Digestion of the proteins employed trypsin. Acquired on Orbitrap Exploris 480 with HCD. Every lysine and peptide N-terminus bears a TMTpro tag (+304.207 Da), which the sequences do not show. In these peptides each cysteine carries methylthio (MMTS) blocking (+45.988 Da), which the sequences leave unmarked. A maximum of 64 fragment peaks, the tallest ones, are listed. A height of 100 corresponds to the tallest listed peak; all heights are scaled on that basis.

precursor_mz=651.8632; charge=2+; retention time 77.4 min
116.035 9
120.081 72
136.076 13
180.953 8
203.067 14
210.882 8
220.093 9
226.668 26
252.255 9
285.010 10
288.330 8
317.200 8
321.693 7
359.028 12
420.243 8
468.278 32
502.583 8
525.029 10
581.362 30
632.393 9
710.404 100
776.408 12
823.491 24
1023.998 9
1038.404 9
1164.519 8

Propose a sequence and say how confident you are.
- YIELFLNS [0.98]

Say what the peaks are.
120.08 -> immonium F; 136.08 -> immonium Y; 203.07 -> y2-NH3; 220.09 -> y2; 468.28 -> b1; 581.36 -> b2; 710.40 -> b3; 823.49 -> b4